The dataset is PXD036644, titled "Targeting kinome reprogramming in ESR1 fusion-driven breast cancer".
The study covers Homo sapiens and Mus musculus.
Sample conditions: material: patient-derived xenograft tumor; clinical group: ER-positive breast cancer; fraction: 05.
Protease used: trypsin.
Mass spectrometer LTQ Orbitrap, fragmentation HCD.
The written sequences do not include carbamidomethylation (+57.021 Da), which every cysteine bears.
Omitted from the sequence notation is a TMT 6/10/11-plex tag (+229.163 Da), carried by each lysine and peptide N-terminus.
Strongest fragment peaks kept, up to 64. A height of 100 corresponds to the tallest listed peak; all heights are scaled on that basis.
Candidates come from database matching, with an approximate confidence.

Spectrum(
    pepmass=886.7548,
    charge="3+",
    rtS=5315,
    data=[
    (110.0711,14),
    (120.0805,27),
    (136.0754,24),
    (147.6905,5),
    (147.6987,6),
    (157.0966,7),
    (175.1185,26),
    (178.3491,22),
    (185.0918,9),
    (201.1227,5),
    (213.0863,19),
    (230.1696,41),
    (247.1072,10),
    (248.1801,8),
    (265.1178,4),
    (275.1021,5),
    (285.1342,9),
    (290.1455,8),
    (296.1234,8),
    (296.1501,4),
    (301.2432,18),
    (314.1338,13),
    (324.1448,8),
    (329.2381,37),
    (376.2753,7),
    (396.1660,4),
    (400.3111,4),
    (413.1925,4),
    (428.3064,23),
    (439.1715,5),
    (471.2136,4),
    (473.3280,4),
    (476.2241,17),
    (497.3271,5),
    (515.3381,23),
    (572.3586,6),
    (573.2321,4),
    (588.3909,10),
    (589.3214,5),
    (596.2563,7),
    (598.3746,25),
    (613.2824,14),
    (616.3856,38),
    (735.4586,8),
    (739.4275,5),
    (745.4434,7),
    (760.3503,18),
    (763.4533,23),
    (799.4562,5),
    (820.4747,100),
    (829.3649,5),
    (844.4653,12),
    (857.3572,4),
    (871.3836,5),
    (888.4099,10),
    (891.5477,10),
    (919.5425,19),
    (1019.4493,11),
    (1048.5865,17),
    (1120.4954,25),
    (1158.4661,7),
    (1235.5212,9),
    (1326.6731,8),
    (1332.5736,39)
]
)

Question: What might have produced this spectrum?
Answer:
1) VVSTFGVEYDPDTMQFHWDR: very high

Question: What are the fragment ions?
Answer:
* 175.1185 = y1+ +R
* 290.1455 = y2+ +D
* 476.2241 = y3+ +W
* 613.2824 = y4+ +H
* 760.3503 = y5+ +F
* 888.4099 = y6+ +Q
* 1019.4493 = y7+ +M
* 1120.4954 = y8+ +T
* 1235.5212 = y9+ +D
* 1332.5736 = y10+ +P
* 329.2381 = b1+ +V
* 428.3064 = b2+ +V
* 515.3381 = b3+ +S
* 616.3856 = b4+ +T
* 763.4533 = b5+ +F
* 820.4747 = b6+ +G
* 919.5425 = b7+ +V
* 1048.5865 = b8+ +E
* 1326.6731 = b10+ +YD
* 596.2563 = y4-NH3+
* 871.3836 = y6-NH3+
* 497.3271 = b3-H2O+
* 598.3746 = b4-H2O+
* 745.4434 = b5-H2O+
* 301.2432 = a1+
* 400.3111 = a2+
* 588.3909 = a4+
* 735.4586 = a5+
* 891.5477 = a7+
* 157.0966 = internal GV
* 185.0918 = internal DP-CO
* 213.0863 = internal DP
* 285.1342 = internal FH
* 296.1234 = internal PDT-H2O
* 296.1501 = internal HW-CO
* 314.1338 = internal PDT
* 324.1448 = internal HW
* 413.1925 = internal QFH
* 439.1715 = internal HWD
* 471.2136 = internal FHW
* 573.2321 = internal PDTMQ
* 110.0711 = imm. H
* 120.0805 = imm. F
* 136.0754 = imm. Y
* 230.1696 = cleaved tag

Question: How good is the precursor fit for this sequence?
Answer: Theoretical m/z = 886.7547, thus error = +0.1 ppm.

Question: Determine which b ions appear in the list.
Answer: b1, b2, b3, b4, b5, b6, b7, b8 and b10.

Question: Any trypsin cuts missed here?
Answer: No missed cleavages.